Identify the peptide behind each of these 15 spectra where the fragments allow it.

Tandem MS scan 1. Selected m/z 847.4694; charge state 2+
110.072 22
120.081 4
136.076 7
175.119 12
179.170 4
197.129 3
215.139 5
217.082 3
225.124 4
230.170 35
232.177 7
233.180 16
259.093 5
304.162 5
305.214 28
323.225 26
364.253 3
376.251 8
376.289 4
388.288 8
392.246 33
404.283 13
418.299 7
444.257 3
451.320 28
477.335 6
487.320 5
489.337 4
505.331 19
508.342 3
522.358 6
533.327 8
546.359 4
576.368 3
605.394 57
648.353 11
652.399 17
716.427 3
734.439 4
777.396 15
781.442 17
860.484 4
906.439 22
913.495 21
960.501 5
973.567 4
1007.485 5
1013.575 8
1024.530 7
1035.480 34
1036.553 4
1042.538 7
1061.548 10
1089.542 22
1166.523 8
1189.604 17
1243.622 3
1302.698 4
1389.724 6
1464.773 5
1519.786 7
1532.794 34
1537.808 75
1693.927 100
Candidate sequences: no peptide assigned

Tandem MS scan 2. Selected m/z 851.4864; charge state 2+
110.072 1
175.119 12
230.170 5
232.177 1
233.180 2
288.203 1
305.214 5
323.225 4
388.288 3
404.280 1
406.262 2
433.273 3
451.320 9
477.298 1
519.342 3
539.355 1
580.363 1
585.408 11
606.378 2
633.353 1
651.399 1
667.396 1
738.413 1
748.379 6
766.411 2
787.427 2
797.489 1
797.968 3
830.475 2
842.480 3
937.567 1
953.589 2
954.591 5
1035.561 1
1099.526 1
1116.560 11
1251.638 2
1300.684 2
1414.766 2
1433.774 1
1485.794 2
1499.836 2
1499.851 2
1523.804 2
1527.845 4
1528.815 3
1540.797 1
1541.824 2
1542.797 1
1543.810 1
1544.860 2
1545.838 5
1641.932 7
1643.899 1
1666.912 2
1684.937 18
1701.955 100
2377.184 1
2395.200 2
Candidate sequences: {"(tmtpro)-QAEDRPDALILR with an M+1 precursor": "very strong, 99%"}
Fragment annotation: 175.119 y1; 288.203 y2; 305.214 cleaved tag; 433.273 b1; 477.298 y8^2; 585.408 y5; 633.353 b3; 748.379 b4; 797.489 y7; 953.589 y8; 954.591 y8 iso1; 1099.526 b7-NH3; 1116.560 b7; 1300.684 b9

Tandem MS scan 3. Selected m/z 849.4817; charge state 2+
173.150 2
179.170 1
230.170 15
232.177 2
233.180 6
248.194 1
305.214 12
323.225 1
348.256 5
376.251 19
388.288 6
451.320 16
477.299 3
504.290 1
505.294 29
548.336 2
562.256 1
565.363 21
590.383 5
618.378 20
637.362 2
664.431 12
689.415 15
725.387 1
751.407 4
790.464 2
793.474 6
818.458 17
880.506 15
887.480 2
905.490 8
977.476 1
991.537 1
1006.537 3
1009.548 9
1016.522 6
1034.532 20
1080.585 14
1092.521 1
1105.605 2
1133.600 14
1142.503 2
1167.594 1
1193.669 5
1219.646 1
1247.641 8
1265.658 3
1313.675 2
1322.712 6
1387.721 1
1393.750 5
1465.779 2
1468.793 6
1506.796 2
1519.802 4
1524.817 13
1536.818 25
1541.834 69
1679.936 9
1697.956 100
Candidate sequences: {"(tmtpro)-AEIAESQ(deam)VNK(tmtpro)": "very strong, 99%"}
Fragment annotation: 305.214 cleaved tag; 348.256 a1; 376.251 b1; 451.320 y1; 477.299 a2; 505.294 b2; 548.336 y2-NH3; 565.363 y2; 590.383 a3; 618.378 b3; 664.431 y3; 689.415 b4; 790.464 a5; 793.474 y4; 818.458 b5; 880.506 y5; 887.480 b6-H2O; 905.490 b6; 991.537 y6-H2O; 1006.537 a7; 1009.548 y6; 1016.522 b7-H2O; 1034.532 b7; 1080.585 y7; 1105.605 a8; 1133.600 b8; 1193.669 y8; 1219.646 a9; 1247.641 b9; 1322.712 y9; 1697.956 prec

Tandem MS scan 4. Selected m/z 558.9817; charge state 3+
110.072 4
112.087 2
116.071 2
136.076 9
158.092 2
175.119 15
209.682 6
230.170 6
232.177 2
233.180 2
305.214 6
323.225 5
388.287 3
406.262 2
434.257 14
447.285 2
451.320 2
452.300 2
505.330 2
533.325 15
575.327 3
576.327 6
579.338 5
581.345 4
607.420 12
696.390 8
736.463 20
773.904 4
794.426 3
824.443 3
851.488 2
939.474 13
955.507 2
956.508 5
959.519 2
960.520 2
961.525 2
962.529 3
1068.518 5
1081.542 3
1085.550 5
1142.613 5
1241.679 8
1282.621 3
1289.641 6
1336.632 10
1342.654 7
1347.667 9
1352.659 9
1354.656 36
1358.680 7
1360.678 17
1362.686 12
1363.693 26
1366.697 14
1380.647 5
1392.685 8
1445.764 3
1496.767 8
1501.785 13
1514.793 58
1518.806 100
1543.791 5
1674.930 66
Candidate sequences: {"(tmtpro)-EVYQN(deam)EK(tmtpro)R": "very strong, 99%"}
Fragment annotation: 112.087 R-NH3 immonium; 136.076 Y immonium; 158.092 y1-NH3; 175.119 y1; 305.214 cleaved tag; 406.262 a1; 434.257 b1; 505.330 a2; 533.325 b2; 607.420 y2; 696.390 b3; 736.463 y3; 824.443 b4; 851.488 y4; 939.474 b5; 962.529 y5-NH3; 1068.518 b6; 1142.613 y6; 1241.679 y7; 1674.930 prec

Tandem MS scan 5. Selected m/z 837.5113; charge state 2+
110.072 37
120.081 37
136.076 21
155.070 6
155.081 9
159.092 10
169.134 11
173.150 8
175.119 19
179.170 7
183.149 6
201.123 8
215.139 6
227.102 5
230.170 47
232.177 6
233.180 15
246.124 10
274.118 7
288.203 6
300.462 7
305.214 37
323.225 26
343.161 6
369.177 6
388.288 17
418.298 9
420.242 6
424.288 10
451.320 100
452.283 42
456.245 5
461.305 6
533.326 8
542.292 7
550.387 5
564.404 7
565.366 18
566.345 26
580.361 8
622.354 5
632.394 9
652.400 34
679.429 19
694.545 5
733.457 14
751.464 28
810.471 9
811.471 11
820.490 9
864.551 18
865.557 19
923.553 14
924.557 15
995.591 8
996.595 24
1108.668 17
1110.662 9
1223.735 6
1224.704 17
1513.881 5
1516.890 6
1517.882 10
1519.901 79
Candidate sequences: {"(tmtpro)-FLSVLMIDK(tmtpro)": "very strong, 99%"}
Fragment annotation: 120.081 F immonium; 305.214 cleaved tag; 424.288 a1; 451.320 y1; 452.283 b1; 565.366 b2; 566.345 y2; 652.400 b3; 679.429 y3; 733.457 b4-H2O; 751.464 b4; 810.471 y4; 864.551 b5; 865.557 b5 iso1; 923.553 y5; 924.557 y5 iso1; 995.591 b6; 1108.668 b7

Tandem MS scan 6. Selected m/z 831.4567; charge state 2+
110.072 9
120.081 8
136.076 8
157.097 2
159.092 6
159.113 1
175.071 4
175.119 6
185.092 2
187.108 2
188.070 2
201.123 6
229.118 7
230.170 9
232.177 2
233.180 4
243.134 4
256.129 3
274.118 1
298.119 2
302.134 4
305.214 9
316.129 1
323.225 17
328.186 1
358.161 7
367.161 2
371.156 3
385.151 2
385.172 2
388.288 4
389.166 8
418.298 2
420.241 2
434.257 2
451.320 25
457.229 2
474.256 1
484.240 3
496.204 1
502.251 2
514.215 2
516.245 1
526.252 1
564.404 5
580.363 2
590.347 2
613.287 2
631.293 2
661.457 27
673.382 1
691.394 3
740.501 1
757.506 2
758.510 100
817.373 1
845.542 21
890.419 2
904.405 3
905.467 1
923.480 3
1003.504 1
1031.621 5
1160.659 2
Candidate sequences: {"SSVDLEWSPPLK(tmtpro)": "very strong, 99%"}
Fragment annotation: 157.097 internal-SP-CO; 159.092 W immonium; 159.113 internal-SV-CO; 175.071 b2; 185.092 internal-SP; 187.108 internal-SV; 201.123 internal-DL-CO; 229.118 internal-DL; 243.134 internal-LE; 256.129 b3-H2O; 274.118 internal-WS; 298.119 internal-EW-H2O; 302.134 internal-SVD; 305.214 cleaved tag; 316.129 internal-EW; 328.186 internal-VDL; 358.161 internal-DLE; 371.156 b4-H2O; 389.166 b4; 451.320 y1; 457.229 internal-VDLE; 474.256 a5; 484.240 b5-H2O; 502.251 b5; 516.245 internal-LEWS; 564.404 y2; 613.287 b6-H2O; 631.293 b6; 661.457 y3; 740.501 y4-H2O; 758.510 y4; 817.373 b7; 845.542 y5; 904.405 b8; 1031.621 y6; 1160.659 y7

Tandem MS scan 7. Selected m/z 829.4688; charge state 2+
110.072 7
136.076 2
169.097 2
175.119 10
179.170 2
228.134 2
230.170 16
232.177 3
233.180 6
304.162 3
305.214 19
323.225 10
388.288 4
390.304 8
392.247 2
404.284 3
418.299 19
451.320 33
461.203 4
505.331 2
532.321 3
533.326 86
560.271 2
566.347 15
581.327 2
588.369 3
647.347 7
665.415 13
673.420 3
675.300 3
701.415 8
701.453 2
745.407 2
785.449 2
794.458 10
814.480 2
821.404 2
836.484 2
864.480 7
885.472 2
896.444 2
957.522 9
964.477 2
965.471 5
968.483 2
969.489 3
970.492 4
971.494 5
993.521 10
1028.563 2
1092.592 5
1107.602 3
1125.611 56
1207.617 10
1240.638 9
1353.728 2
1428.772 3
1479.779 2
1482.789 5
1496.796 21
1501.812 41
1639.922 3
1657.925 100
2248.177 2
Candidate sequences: {"(tmtpro)-LDPAYQ(deam)VDK(tmtpro)": "very strong, 99%"}
Fragment annotation: 136.076 Y immonium; 169.097 internal-PA; 305.214 cleaved tag; 390.304 a1; 418.299 b1; 451.320 y1; 461.203 internal-PAYQ(deam); 505.331 a2; 533.326 b2; 560.271 internal-PAYQ(deam)V; 566.347 y2; 665.415 y3; 673.420 a4; 675.300 internal-PAYQ(deam)VD; 701.415 b4; 794.458 y4; 836.484 a5; 864.480 b5; 957.522 y5; 993.521 b6; 1028.563 y6; 1092.592 b7; 1107.602 y7-H2O; 1125.611 y7; 1207.617 b8; 1240.638 y8; 1657.925 prec

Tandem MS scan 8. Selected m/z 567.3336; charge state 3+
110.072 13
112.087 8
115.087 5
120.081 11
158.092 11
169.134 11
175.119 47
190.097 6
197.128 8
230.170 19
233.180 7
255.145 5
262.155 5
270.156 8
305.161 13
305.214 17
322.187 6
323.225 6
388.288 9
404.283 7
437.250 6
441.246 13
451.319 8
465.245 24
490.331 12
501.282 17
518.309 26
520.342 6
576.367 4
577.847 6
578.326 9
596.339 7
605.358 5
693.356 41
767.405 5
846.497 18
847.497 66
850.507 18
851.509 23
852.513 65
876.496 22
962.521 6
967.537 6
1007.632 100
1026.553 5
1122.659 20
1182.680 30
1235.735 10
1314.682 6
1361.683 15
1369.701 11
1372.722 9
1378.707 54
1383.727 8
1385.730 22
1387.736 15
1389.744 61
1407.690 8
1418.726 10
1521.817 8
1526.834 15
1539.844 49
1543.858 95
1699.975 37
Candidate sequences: {"(tmtpro)-C(cam)LN(deam)GK(tmtpro)PVFR": "very strong, 99%"}
Fragment annotation: 112.087 R-NH3 immonium; 120.081 F immonium; 158.092 y1-NH3; 175.119 y1; 305.161 y2-NH3; 305.214 cleaved tag; 322.187 y2; 437.250 a1; 465.245 b1; 501.282 y4-NH3; 518.309 y4; 578.326 b2; 605.358 internal-N(deam)GK(tmtpro); 693.356 b3; 1007.632 y6; 1122.659 y7; 1182.680 b5; 1235.735 y8; 1699.975 prec

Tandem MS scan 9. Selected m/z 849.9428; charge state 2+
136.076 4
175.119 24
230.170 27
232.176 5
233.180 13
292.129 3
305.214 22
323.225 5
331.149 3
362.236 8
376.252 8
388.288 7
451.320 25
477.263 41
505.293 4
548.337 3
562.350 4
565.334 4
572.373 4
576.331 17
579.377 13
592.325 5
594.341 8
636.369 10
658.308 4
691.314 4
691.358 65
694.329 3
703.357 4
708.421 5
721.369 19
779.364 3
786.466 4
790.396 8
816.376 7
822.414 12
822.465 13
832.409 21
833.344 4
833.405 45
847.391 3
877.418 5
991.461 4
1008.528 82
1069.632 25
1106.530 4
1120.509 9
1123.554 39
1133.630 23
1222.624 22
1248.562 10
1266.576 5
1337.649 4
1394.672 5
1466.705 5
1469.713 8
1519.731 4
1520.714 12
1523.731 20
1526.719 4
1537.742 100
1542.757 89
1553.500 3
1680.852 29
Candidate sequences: {"(tmtpro)-GDVN(deam)GENEQK(tmtpro)": "very strong, 99%"}
Fragment annotation: 305.214 cleaved tag; 362.236 b1; 451.320 y1; 477.263 b2; 548.337 a3; 562.350 y2-NH3; 576.331 b3; 579.377 y2; 691.358 b4; 708.421 y3; 822.465 y4; 877.418 b6; 991.461 b7; 1008.528 y6; 1106.530 y7-NH3; 1120.509 b8; 1123.554 y7; 1222.624 y8; 1248.562 b9; 1337.649 y9

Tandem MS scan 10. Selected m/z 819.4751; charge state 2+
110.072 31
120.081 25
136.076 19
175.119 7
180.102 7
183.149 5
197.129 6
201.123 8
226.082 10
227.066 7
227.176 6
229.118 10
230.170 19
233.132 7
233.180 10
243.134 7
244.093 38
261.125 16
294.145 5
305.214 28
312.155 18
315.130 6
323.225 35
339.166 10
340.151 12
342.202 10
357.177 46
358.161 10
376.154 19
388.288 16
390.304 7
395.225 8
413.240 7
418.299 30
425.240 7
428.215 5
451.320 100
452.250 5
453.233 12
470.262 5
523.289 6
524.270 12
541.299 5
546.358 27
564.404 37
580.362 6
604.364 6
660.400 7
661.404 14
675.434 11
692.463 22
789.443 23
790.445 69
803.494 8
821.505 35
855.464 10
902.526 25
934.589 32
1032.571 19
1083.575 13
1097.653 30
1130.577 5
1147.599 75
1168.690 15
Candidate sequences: {"QDLLAYLEQIK(tmtpro)": "very strong, 99%"}
Fragment annotation: 136.076 Y immonium; 201.123 internal-DL-CO; 226.082 b2-H2O; 227.066 b2-NH3; 227.176 internal-LL; 229.118 internal-DL; 243.134 internal-LE; 244.093 b2; 305.214 cleaved tag; 339.166 b3-H2O; 340.151 b3-NH3; 342.202 internal-DLL; 357.177 b3; 413.240 internal-DLLA; 451.320 y1; 452.250 b4-H2O; 453.233 b4-NH3; 470.262 b4; 523.289 b5-H2O; 524.270 b5-NH3; 541.299 b5; 564.404 y2; 675.434 y3-NH3; 692.463 y3; 803.494 y4-H2O; 821.505 y4; 934.589 y5; 1097.653 y6; 1168.690 y7

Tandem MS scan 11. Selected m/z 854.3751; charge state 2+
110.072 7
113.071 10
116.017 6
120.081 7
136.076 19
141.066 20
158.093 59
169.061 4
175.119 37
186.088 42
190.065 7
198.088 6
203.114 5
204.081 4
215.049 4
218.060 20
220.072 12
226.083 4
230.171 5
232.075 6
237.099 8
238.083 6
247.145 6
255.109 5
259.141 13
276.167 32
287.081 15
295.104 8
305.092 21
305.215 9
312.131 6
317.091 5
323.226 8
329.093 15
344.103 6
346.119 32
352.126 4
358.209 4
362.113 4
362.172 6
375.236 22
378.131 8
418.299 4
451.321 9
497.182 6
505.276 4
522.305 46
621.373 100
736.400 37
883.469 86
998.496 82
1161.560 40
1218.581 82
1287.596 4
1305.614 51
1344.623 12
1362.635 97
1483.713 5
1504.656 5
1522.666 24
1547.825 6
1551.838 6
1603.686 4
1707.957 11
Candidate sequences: {"NAC(cam)GSGYDFDVFVTR": "very strong, 99%"}
Fragment annotation: 120.081 F immonium; 136.076 Y immonium; 158.093 a2; 169.061 b2-NH3; 175.119 y1; 186.088 b2; 190.065 internal-C(cam)G-CO; 204.081 internal-AC(cam)-CO; 218.060 internal-C(cam)G; 232.075 internal-AC(cam); 247.145 internal-VF; 259.141 y2-NH3; 276.167 y2; 287.081 internal-C(cam)GS-H2O; 305.092 internal-C(cam)GS; 329.093 b3-NH3; 346.119 b3; 358.209 y3-NH3; 362.113 internal-C(cam)GSG; 362.172 internal-FDV; 375.236 y3; 378.131 internal-DFD; 505.276 y4-NH3; 522.305 y4; 621.373 y5; 736.400 y6; 883.469 y7; 998.496 y8; 1161.560 y9; 1218.581 y10; 1287.596 y11-H2O; 1305.614 y11; 1344.623 y12-H2O; 1362.635 y12; 1504.656 y13-H2O; 1522.666 y13

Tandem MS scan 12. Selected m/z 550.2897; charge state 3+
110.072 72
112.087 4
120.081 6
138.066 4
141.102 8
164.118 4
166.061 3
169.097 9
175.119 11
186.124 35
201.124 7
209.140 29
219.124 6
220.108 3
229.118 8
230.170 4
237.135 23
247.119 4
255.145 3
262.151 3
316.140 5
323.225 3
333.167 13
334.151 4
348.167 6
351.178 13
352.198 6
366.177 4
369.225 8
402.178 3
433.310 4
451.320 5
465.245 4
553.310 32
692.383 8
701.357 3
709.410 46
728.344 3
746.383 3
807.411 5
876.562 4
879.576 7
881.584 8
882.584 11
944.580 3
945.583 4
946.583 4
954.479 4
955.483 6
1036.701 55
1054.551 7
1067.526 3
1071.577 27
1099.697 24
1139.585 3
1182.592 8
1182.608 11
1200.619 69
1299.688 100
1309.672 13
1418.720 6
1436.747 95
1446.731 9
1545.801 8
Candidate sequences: {"NVHVEVFDRPSPPR": "strong, 90%"}
Fragment annotation: 110.072 H immonium; 112.087 R-NH3 immonium; 120.081 F immonium; 175.119 y1; 186.124 a2; 255.145 y2-NH3; 333.167 b3-H2O; 334.151 b3-NH3; 348.167 internal-HVE-H2O; 351.178 b3; 352.198 y3-NH3; 366.177 internal-HVE; 369.225 y3; 465.245 internal-VHVE; 553.310 y5; 692.383 y6-NH3; 709.410 y6; 807.411 b7-H2O; 954.479 y8-NH3; 1182.592 y10-NH3; 1418.720 y12-NH3

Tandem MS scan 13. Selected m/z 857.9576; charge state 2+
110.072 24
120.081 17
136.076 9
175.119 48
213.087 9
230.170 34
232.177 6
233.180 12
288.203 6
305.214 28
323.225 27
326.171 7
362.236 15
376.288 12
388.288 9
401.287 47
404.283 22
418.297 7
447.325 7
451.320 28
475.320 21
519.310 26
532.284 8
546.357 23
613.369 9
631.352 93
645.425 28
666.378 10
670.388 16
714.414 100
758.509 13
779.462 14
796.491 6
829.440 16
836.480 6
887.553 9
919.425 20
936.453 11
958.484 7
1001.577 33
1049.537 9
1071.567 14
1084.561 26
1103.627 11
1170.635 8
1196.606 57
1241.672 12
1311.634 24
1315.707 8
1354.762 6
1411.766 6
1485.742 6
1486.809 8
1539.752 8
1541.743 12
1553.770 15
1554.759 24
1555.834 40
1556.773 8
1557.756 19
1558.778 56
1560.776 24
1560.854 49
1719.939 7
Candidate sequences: {"(tmtpro)-VDFLW(kyn)DVGSGVGR": "strong, 90%"}
Fragment annotation: 120.081 F immonium; 175.119 y1; 305.214 cleaved tag; 376.288 a1; 404.283 b1; 519.310 b2; 532.284 y6; 631.352 y7; 666.378 b3; 779.462 b4; 919.425 y9-NH3; 936.453 y9; 1049.537 y10; 1084.561 b6; 1196.606 y11; 1311.634 y12

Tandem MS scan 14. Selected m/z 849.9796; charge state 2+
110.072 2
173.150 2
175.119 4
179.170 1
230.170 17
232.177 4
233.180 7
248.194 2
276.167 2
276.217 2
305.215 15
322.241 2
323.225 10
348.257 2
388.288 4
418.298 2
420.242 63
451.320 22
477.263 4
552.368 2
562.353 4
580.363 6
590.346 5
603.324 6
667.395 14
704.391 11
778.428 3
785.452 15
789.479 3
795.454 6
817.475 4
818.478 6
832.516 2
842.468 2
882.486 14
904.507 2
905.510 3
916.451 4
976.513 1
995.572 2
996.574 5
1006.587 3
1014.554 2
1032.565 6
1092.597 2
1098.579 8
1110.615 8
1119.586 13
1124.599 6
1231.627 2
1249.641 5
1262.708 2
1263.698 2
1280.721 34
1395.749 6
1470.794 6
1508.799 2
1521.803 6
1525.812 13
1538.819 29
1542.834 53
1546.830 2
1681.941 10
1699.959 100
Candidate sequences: {"(tmtpro)-N(deam)GINLSQSEK(tmtpro)": "very strong, 99%"}
Fragment annotation: 305.215 cleaved tag; 420.242 b1; 451.320 y1; 477.263 b2; 562.353 a3; 580.363 y2; 590.346 b3; 667.395 y3; 704.391 b4; 778.428 y4-NH3; 789.479 a5; 795.454 y4; 817.475 b5; 882.486 y5; 904.507 b6; 995.572 y6; 1014.554 b7-H2O; 1032.565 b7

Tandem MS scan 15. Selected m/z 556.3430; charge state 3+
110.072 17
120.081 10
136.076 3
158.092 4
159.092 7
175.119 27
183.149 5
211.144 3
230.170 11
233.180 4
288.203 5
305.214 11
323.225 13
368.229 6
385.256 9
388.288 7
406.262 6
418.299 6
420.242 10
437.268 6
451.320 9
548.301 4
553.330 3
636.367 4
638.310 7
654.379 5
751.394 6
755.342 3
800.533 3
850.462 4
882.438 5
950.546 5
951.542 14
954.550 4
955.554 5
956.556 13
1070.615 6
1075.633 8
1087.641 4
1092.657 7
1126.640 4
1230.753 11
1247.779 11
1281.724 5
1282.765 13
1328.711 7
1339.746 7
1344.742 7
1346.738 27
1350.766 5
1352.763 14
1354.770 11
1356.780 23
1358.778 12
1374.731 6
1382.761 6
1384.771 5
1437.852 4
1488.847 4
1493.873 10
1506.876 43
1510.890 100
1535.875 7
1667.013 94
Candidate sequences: {"(tmtpro)-DW(diox)LVK(tmtpro)PIR": "strong, 90%"}
Fragment annotation: 158.092 y1-NH3; 159.092 W immonium; 175.119 y1; 288.203 y2; 305.214 cleaved tag; 368.229 y3-NH3; 385.256 y3; 420.242 b1; 638.310 b2; 751.394 b3; 800.533 y4-NH3; 850.462 b4; 1230.753 y7-NH3; 1247.779 y7; 1282.765 b5; 1667.013 prec

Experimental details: Organism: Python bivittatus. The peptides come from proteins digested with trypsin. These spectra were measured on Q Exactive HF-X. Peaks come from MaxQuant's processed lists, in which most multiply charged fragments are given as 1+.